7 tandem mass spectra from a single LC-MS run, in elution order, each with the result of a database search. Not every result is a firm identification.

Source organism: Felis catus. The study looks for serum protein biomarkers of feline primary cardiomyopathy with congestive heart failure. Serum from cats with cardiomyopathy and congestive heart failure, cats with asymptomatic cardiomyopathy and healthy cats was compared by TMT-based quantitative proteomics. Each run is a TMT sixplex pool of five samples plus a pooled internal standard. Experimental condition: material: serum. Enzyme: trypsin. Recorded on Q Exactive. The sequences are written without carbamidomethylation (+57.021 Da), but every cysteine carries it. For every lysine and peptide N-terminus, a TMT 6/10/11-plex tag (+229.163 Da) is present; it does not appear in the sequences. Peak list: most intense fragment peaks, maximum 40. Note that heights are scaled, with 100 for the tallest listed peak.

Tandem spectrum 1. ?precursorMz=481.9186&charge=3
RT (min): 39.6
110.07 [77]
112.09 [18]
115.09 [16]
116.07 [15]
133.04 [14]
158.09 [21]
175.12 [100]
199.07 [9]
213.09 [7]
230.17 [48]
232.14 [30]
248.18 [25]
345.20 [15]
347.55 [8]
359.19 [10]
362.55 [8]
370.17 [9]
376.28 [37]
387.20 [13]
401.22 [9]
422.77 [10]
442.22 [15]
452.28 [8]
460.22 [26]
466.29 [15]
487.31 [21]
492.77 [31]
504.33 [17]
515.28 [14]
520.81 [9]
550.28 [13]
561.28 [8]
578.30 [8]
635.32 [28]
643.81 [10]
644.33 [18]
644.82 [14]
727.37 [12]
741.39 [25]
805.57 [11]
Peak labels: 175.12: y1+ +R; 387.20: y3+ +PD; 727.37: y7+; 550.28: y10++ +SER; 345.20: b1+ +D; 561.28: b3+ +SE; 359.19: b4++ +R; 635.32: b10++; 158.09: y1-NH3+; 370.17: y3-NH3+; 442.22: b6-H2O++; 112.09: R-NH3 immonium; 230.17: intact tag
Top candidate: DSERPSGVPDR
Estimated confidence: 75%
Alternatives: none

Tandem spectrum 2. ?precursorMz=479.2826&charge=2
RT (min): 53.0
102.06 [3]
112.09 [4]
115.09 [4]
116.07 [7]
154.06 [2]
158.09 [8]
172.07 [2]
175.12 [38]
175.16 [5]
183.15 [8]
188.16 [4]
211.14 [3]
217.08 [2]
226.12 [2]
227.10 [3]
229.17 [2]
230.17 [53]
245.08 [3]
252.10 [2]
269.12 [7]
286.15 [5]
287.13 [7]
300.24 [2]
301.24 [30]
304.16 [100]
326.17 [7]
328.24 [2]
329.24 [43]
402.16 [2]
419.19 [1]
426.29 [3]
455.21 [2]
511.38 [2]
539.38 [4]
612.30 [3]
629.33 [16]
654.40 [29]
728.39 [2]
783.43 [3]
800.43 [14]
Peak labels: no assignments
Top candidate: none found

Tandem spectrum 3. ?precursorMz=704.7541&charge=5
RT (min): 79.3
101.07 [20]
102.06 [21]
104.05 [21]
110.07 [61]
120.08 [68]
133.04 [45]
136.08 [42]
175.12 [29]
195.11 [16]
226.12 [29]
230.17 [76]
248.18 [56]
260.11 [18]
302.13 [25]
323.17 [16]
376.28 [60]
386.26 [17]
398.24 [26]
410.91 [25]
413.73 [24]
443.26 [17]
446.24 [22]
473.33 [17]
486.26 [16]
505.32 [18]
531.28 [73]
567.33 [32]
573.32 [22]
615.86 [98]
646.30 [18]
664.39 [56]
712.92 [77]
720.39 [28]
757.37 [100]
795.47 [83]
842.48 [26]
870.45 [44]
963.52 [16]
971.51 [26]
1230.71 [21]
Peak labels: 376.28: y1+ +K; 795.47: y5+; 398.24: y5++; 567.33: y8++ +PQI; 1230.71: y9+ +P; 615.86: y9++; 410.91: y9+++; 664.39: y10++ +P; 443.26: y10+++; 712.92: y11++ +P; 531.28: b2+ +WD; 757.37: b4+ +PE; 870.45: b5+ +L; 971.51: b6+ +T; 195.11: PP internal; 226.12: PQ internal; 260.11: QM internal; 323.17: PPQ internal; 101.07: Q immonium; 102.06: E immonium; 104.05: M immonium; 110.07: H immonium; 133.04: C(cam) immonium; 230.17: intact tag
Top candidate: WDPELTCTEVQMQSCPPPPQIPNAHK with an M+1 precursor
Estimated confidence: 90%
Alternatives: none
Mods: only the fixed ones
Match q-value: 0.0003
Organism: Felis catus
Residues the ladder does not order: W1-D2, P3-E4, C7-C15, P19-I21, P22-H25

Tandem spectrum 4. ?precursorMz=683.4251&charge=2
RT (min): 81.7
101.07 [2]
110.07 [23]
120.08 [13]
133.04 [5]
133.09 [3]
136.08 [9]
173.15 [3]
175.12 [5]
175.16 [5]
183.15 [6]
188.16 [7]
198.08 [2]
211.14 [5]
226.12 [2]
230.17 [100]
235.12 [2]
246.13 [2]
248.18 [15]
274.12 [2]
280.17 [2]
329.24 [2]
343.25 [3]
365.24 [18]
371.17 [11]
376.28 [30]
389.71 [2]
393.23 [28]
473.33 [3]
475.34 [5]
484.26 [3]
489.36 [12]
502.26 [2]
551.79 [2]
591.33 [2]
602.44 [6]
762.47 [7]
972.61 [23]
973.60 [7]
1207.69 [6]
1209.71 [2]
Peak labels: 376.28: y1+ +K; 489.36: y2+ +I; 602.44: y3+ +I; 762.47: y4+ +C; 972.61: y6+ +PL; 393.23: b1+ +Y; 365.24: a1+; 371.17: PLC internal; 484.26: PLCI internal; 133.04: C(cam) immonium; 136.08: Y immonium; 230.17: intact tag
Top candidate: YPLCIIK with an M+1 precursor
Estimated confidence: 98%
Alternatives: none
Mods: only the fixed ones
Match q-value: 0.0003
Organism: Felis catus
Residues the ladder does not order: P2-L3

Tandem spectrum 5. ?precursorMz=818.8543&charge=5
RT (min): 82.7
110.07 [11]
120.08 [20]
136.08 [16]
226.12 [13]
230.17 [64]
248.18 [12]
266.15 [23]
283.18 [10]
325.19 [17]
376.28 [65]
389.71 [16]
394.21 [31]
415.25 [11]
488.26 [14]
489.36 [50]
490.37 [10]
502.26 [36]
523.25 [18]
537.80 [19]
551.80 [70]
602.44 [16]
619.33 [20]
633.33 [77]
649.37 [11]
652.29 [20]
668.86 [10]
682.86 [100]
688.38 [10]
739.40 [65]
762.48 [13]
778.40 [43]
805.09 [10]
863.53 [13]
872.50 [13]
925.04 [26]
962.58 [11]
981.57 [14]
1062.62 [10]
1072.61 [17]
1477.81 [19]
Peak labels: 376.28: y1+ +K; 489.36: y2+ +I; 602.44: y3+ +L; 762.48: y4+ +C; 863.53: y5+ +T; 415.25: b2+ +GQ; 325.19: b4++ +PH; 778.40: b5+ +E; 389.71: b5++; 502.26: b7++ +PQ; 551.80: b8++ +V; 633.33: b9++ +Y; 682.86: b10++ +V; 1477.81: b11+ +L; 739.40: b11++; 226.12: QP internal; 488.26: TCLI internal; 110.07: H immonium; 136.08: Y immonium; 230.17: intact tag
Top candidate: GQPHEPQVYVLPPTQEELSEN(-nh3)KVSVTCLIK
Estimated confidence: 45%
Alternatives: GQPHEPQVYVLPPTQ(-nh3)EELSENKVSVTCLIK (confidence 25%)
The doubt is over which residue is modified.

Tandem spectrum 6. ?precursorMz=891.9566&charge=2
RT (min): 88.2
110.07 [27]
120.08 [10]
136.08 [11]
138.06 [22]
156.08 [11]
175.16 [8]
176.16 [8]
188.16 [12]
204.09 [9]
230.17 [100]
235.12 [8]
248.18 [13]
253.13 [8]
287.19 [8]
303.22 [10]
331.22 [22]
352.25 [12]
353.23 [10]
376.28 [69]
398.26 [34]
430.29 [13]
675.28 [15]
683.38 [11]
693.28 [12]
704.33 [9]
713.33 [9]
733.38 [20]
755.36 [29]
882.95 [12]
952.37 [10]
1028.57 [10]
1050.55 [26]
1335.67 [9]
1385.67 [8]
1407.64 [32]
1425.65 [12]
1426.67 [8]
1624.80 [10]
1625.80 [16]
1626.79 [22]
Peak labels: 376.28: y1+ +K; 1050.55: y7+; 331.22: b1+ +T; 430.29: b2+ +V; 733.38: b5+ +MGD; 1407.64: b11+; 303.22: a1+; 882.95: prec-H2O++; 120.08: F immonium; 230.17: intact tag
Top candidate: TVMGDFGSFVDK, carrying a sodium ion in place of a proton (+21.982 Da) at an undetermined site
Estimated confidence: 40%
Alternatives: none

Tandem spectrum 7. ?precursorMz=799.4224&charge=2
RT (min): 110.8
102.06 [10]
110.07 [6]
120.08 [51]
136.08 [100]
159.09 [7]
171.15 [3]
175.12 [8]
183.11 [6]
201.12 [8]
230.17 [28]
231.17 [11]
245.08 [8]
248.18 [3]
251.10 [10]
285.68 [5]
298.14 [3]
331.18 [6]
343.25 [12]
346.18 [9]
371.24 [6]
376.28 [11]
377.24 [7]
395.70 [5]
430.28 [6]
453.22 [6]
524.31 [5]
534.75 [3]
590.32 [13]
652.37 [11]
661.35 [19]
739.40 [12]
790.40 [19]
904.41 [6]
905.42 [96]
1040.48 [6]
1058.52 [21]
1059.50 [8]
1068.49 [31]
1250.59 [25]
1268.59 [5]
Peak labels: 231.17: y2+ +VL; 343.25: b1+ +L; 430.28: b2+ +S; 590.32: b3+ +C; 661.35: b4+ +A; 790.40: b5+ +E; 905.42: b6+ +D; 1068.49: b7+ +Y; 1268.59: b9+ +LS; 1250.59: b9-H2O+; 183.11: LS-H2O internal; 201.12: LS internal; 245.08: ED internal; 102.06: E immonium; 136.08: Y immonium; 230.17: intact tag
Top candidate: LSCAEDYLSVVL
Estimated confidence: 99%
Alternatives: none
Mods: only the fixed ones
Precursor error: +1.9 ppm
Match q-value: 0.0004
Organism: Felis catus
Residues the ladder does not order: L8-S9, V11-L12